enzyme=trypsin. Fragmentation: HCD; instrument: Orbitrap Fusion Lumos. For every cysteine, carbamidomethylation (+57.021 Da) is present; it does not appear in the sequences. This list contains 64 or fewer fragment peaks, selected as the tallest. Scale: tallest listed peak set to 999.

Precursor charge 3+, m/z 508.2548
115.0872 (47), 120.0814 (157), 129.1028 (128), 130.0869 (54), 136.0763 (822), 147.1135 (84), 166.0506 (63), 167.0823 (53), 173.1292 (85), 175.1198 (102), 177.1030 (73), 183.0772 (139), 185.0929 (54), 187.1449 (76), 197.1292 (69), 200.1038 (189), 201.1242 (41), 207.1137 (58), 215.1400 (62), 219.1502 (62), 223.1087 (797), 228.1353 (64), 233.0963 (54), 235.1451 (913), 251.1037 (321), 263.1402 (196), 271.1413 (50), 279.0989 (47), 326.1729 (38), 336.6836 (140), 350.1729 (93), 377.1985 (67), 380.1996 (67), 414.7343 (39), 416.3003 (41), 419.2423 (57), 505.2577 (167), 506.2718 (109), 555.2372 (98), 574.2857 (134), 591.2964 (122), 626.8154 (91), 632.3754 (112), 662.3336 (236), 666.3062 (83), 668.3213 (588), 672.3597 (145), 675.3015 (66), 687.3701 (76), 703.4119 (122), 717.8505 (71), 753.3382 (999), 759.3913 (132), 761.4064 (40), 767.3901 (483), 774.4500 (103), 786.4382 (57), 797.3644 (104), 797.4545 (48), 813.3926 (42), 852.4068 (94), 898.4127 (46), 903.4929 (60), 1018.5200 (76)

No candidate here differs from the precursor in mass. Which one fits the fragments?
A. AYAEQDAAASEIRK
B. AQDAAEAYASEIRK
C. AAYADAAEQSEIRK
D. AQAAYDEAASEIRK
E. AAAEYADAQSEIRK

Option: D; peptide: AQAAYDEAASEIRK.

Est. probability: 99%
Annotated peaks: y1 = 147.1135; y3 = 416.3003; y5 = 632.3754; y6 = 703.4119; y7 = 774.4500; y8 = 903.4929; y9 = 1018.5200; y10^2 = 591.2964; y11^2 = 626.8154; y12^2 = 662.3336; b2 = 200.1038; b3 = 271.1413; y1-18 = 129.1028; y1-17 = 130.0869; y13-17^2 = 717.8505; b2-17 = 183.0772; imm. Y = 136.0763
Likely interfering peptide: SYVYQAMR/2 at m/z 509.24, with y1 = 175.1198; b2 = 251.1037; b3 = 350.1729; y3 = 377.1985; y4 = 505.2577; y5 = 668.3213; y6 = 767.3901